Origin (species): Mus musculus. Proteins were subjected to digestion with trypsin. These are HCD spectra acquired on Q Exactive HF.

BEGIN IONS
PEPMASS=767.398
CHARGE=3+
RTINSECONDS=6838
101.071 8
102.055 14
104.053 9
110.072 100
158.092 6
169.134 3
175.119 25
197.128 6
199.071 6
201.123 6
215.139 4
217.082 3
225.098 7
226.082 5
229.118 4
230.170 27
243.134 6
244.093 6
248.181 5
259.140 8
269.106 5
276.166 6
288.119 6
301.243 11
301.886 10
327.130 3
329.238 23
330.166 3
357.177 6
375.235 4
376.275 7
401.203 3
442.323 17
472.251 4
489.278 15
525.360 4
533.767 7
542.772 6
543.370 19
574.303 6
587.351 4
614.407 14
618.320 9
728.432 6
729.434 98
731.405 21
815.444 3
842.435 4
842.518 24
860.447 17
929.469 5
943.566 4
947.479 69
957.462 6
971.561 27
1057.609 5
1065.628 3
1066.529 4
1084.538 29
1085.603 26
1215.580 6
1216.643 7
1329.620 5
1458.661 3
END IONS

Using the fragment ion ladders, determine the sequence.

The precursor m/z of 767.398 at charge 3+ translates to a neutral mass of 2299.172 Da.

Starting from water plus a proton (19.018), the y series reads from the C-terminus:
y1 175.119: +156.101 = R
y2 276.166: +101.047 = T
y3 375.235: +99.069 = V
y4 489.278: +114.043 = N
y5 618.320: +129.042 = E
y6 731.405: +113.085 = L/I
y7 860.447: +129.042 = E
y8 947.479: +87.032 = S
y9 1084.538: +137.059 = H
y10 1215.580: +131.042 = M
y11 1329.620: +114.040 = N
y12 1458.661: +129.041 = E
Last y ion to MH+: 841.52 = a stretch that the mass alone does not identify

b ladder as read from the N-terminus, with a proton (1.007) as the base:
b1 329.238: +328.231 = V with the terminal +229.16
b2 442.323: +113.085 = L/I
b3 543.370: +101.047 = T
b4 614.407: +71.037 = A
b5 729.434: +115.027 = D
b6 842.518: +113.084 = L/I
b7 971.561: +129.043 = E
b8 1085.603: +114.042 = N
b9 1216.643: +131.040 = M

Calculated mass 2299.168 Da; matched peptide [+229.1629]-VLTADLENMHSELENVTR. Note that the steps do not separate L from I.

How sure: firm
Fragment matches: 102.055 -> Imm-E, 104.053 -> Imm-M, 110.072 -> Imm-H, 158.092 -> y_1-NH3, 175.119 -> y_1, 197.128 -> LT-H2O internal, 199.071 -> SE-H2O internal, 201.123 -> VT internal, 215.139 -> LT internal, 217.082 -> SE internal, 225.098 -> HS internal, 226.082 -> EN-H2O internal, 229.118 -> DL internal, 230.170 -> tag ion, 243.134 -> LE internal, 244.093 -> EN internal, 259.140 -> y_2-NH3, 269.106 -> MH internal, 276.166 -> y_2, 288.119 -> TAD internal, 301.243 -> a_1, 329.238 -> b_1, 330.166 -> SEL internal, 357.177 -> LEN internal, 375.235 -> y_3, 401.203 -> LTAD internal, 442.323 -> b_2, 472.251 -> y_4-NH3, 489.278 -> y_4, 525.360 -> b_3-H2O, 533.767 -> y_9-H2O²⁺, 542.772 -> y_9²⁺, 543.370 -> b_3, 614.407 -> b_4, 618.320 -> y_5, 729.434 -> b_5, 731.405 -> y_6, 842.435 -> y_7-H2O, 842.518 -> b_6, 860.447 -> y_7, 929.469 -> y_8-H2O, 943.566 -> a_7, 947.479 -> y_8, 971.561 -> b_7, 1057.609 -> a_8, 1066.529 -> y_9-H2O, 1084.538 -> y_9, 1085.603 -> b_8, 1215.580 -> y_10, 1216.643 -> b_9, 1329.620 -> y_11, 1458.661 -> y_12